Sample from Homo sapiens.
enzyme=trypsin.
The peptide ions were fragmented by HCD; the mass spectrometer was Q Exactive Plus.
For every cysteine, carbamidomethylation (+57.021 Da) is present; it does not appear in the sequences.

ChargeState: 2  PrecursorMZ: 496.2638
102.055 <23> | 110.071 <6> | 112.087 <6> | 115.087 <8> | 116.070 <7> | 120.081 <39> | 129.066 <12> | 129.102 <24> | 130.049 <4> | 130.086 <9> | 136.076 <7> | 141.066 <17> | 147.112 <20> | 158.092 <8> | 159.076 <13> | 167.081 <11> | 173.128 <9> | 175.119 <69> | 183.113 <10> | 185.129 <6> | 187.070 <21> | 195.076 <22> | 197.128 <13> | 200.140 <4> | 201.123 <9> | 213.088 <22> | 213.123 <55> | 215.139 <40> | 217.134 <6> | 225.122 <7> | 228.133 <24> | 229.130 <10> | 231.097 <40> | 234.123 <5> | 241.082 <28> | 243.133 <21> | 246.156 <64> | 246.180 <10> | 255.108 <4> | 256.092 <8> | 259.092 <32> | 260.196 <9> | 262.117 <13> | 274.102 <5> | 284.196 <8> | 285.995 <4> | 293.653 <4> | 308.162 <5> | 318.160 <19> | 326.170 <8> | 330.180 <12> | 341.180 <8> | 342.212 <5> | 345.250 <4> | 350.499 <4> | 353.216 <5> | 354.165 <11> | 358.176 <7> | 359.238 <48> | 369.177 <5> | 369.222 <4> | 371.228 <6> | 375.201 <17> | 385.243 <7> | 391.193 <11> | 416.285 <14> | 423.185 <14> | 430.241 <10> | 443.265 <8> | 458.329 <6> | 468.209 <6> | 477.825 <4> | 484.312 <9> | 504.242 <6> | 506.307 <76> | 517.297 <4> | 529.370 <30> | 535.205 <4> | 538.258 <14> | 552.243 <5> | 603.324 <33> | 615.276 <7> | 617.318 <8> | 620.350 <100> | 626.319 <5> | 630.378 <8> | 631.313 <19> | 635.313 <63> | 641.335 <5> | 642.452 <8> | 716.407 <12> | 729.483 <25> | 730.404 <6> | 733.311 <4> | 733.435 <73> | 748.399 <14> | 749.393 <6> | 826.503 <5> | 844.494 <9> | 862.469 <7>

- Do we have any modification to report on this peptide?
  The answer is no.

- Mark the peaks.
  175.119 [y1 +R] | 246.156 [y2 +A] | 359.238 [y3 +L] | 506.307 [y4 +F] | 620.350 [y5 +N] | 733.435 [y6 +L] | 862.469 [y7 +E] | 259.092 [b2 +EE] | 158.092 [y1-NH3] | 229.130 [y2-NH3] | 342.212 [y3-NH3] | 603.324 [y5-NH3] | 716.407 [y6-NH3] | 241.082 [b2-H2O] | 354.165 [b3-H2O] | 468.209 [b4-H2O] | 615.276 [b5-H2O] | 102.055 [a1] | 231.097 [a2] | 185.129 [int. LA] | 200.140 [int. LN-CO] | 228.133 [int. LN] | 234.123 [int. NF-CO] | 262.117 [int. NF] | 375.201 [int. LNF] | 504.242 [int. ELNF] | 112.087 [immonium R-NH3] | 120.081 [immonium F]

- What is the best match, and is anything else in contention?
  {"EELNFLAR": "99%"}
Probable co-eluting peptide: EILPFTDR [z=2] - 243.133 [b2] | 391.193 [y3] | 538.258 [y4] | 635.313 [y5] | 748.399 [y6]